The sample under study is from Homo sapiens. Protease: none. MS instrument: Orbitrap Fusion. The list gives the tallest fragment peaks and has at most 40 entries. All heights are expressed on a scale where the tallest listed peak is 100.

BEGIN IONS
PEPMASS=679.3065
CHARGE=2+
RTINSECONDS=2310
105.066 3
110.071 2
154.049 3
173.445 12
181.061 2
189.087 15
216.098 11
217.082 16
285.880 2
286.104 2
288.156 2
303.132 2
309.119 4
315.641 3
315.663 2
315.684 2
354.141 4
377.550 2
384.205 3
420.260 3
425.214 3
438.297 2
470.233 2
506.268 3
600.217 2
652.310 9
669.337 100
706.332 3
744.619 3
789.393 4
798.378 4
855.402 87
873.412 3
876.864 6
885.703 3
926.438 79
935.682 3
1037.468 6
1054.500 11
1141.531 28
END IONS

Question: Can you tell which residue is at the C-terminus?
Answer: It is tyrosine (Y).

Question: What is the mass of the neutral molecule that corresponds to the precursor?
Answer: The expression (m/z − 1.00728) × 2 evaluates to 1356.598 Da.

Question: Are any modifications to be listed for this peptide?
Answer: No.

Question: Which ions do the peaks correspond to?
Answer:
y3 425.21
y5 669.34
y6 798.38
y7 855.40
y8 926.44
y9 1054.50
y10 1141.53
b2 217.08
y5-NH3 652.31
y9-NH3 1037.47
b3-H2O 286.10
a2 189.09
internal-SQ 216.10

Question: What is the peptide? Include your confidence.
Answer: SESQAGEPFRSY
Confidence: 99%

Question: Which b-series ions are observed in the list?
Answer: b2.

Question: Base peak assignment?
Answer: m/z 669.337 is due to y5, that is, the last 5 residues (PFRSY), charge 1+.

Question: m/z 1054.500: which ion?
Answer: m/z 1054.500 is assigned as y9, that is, the last 9 residues (QAGEPFRSY), charge 1+.

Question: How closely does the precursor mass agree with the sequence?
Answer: m/z calculated: 679.3046. Resulting error: +2.8 ppm.